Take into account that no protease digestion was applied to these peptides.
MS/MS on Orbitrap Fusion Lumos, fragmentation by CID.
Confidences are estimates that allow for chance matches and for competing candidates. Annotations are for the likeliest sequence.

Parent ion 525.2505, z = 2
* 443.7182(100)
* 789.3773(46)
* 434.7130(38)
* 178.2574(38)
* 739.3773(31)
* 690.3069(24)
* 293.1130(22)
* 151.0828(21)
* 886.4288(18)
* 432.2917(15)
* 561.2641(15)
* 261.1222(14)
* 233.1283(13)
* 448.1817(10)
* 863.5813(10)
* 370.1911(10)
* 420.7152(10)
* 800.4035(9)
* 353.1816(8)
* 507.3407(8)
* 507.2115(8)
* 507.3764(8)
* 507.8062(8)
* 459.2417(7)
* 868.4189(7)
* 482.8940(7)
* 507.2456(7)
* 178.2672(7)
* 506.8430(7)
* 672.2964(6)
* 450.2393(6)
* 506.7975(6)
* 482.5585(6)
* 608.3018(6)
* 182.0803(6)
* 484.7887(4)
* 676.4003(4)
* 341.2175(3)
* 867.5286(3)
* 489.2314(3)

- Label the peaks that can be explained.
  y1 = 182.0803, a2 = 233.1283, b2 = 261.1222, y2-H2O = 293.1130, b6 2+ = 370.1911, b7 2+ = 434.7130, y7 2+ = 443.7182, y3 = 448.1817, b4 = 489.2314, y4 = 561.2641, y5-H2O = 672.2964, y5 = 690.3069, b6 = 739.3773, y6 = 789.3773, b7 = 868.4189, y7 = 886.4288

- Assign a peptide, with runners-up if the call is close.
  YPVEIHEY
Estimated probability: 0.99

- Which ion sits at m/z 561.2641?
  The ion observed at m/z 561.2641 is y4. It represents the last 4 residues (IHEY), charge 1+.

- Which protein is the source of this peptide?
  Nuclear nucleic acid-binding protein C1D (C1D, Q13901), residues 10 to 17.

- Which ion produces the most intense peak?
  Ion y7 2+ is the peak at m/z 443.7182: the last 7 residues (PVEIHEY), charge 2+.

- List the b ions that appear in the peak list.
  b2, b4, b6 and b7.